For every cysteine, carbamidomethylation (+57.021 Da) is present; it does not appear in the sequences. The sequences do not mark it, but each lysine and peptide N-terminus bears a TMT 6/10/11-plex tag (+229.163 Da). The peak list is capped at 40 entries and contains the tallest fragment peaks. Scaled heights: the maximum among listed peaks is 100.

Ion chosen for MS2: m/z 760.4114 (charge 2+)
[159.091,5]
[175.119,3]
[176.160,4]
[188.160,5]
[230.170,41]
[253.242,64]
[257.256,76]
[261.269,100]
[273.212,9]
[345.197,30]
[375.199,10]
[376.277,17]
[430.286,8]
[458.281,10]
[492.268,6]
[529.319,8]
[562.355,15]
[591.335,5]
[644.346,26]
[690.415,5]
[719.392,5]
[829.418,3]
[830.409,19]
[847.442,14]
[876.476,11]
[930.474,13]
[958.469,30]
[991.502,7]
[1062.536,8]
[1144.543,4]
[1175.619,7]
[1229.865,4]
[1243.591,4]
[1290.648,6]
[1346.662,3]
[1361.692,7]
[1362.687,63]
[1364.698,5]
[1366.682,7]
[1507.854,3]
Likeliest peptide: DLADDAQWK (confidence 0.99)
Mods: only the fixed ones
Formula: C62[13C]8H108N14[15N]2O21
Theoretical neutral mass: 1518.8084 Da
Explained intensity: 39%
Bonds covered: 7 of 8
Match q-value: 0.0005
Neutral mass: 1518.808 Da
Peaks accounted for: 159.091 [imm(W)] | 230.170 [cleaved tag] | 345.197 [b_1] | 376.277 [y_1] | 430.286 [a_2] | 458.281 [b_2] | 529.319 [b_3] | 562.355 [y_2] | 644.346 [b_4] | 690.415 [y_3] | 830.409 [b_6] | 876.476 [y_5] | 930.474 [a_7] | 958.469 [b_7] | 991.502 [y_6] | 1062.536 [y_7] | 1144.543 [b_8] | 1175.619 [y_8]

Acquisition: Material from Mytilus galloprovincialis was analysed. Conditions of this sample: run type: fraction series; material: gills; mixed conditions: control, solvent control (acetone) and TDCPP 10 µg/L at 7 and 28 days; extract: high pH reversed-phase peptide fraction; fraction: fraction 3. Peptides were produced with trypsin as the protease. The mass spectrometer used for acquisition was LTQ Orbitrap Elite.